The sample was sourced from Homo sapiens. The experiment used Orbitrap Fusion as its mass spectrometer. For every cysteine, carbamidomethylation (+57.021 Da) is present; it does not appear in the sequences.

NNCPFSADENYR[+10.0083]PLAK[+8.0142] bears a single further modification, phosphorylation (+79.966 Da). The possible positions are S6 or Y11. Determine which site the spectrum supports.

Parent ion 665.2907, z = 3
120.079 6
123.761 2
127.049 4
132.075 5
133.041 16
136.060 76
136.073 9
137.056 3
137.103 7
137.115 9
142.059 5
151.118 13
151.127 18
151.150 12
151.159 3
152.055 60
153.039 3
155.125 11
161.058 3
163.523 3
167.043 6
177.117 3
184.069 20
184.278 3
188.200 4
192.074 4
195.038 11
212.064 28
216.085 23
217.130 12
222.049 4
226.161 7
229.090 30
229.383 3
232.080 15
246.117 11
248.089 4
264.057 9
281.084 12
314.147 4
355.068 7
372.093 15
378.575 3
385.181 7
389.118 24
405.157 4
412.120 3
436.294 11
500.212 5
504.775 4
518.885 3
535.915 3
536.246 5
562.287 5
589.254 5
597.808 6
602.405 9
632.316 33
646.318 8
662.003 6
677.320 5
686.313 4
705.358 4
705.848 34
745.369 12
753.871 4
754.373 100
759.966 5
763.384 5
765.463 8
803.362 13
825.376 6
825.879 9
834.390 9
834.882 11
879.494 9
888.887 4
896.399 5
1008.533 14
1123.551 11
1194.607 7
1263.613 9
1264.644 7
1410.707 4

The peptide is NNCPFS[+79.9663]ADENYR[+10.0083]PLAK[+8.0142]; the site is S6. Evidence: y6 at 765.463, y7 at 879.494 and y8 at 1008.533. Fits S6. Does not fit Y11.

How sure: very strong
Peak labels:
- imm F, 120.079
- imm C(cam), 133.041
- imm Y, 136.073
- y1-H2O, 137.115
- y1, 155.125
- b2-NH3, 212.064
- y2, 226.161
- b2, 229.090
- b3-NH3, 372.093
- b3, 389.118
- internal CPF, 405.157
- internal PFS[+79.9663], 412.120
- y4, 436.294
- y8^2, 504.775
- y13^3, 535.915
- y13^3 M+1, 536.246
- y9^2, 562.287
- y14^3, 589.254
- y10^2, 597.808
- y5, 602.405
- y11-H3PO4^2, 632.316
- y12-H3PO4^2, 705.848
- y13-H3PO4^2, 754.373
- y6, 765.463
- y13^2, 803.362
- y14-H3PO4^2, 834.390
- y14-H3PO4^2 M+1, 834.882
- y7, 879.494
- y8, 1008.533
- y10, 1194.607
- y11-H3PO4, 1263.613
- y12-H3PO4, 1410.707